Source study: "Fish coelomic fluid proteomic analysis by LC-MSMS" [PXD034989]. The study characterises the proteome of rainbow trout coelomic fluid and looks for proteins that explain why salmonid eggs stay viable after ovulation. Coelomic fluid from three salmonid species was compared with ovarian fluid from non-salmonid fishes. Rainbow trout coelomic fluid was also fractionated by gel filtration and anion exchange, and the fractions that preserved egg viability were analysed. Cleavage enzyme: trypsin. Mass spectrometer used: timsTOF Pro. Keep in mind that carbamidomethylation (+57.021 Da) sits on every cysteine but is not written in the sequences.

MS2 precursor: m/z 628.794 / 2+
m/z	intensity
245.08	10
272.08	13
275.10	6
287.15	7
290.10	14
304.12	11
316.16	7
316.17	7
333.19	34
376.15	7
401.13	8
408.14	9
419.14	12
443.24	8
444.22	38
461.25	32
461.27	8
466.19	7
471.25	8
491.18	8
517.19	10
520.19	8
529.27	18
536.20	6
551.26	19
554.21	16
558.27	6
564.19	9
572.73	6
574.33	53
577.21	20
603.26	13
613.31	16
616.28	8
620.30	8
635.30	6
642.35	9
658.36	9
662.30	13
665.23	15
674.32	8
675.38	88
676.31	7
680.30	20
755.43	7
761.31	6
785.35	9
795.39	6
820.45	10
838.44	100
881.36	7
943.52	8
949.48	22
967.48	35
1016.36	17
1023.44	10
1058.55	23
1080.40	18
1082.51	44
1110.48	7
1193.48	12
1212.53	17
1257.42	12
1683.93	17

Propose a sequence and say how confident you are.
SSDEYTLQWK (99%)

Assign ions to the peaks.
{"245.08": "internal DE", "272.08": "b3-18", "290.10": "b3", "316.17": "y2-17", "333.19": "y2", "401.13": "b4-18", "408.14": "internal DEY", "419.14": "b4", "443.24": "y3-18", "444.22": "y3-17", "461.25": "y3", "529.27": "internal TLQW", "564.19": "b5-18", "574.33": "y4", "658.36": "y5-17", "665.23": "b6-18", "675.38": "y5", "838.44": "y6", "949.48": "y7-18", "967.48": "y7", "1082.51": "y8", "1110.48": "b9"}

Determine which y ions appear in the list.
y2, y3, y4, y5, y6, y7 and y8.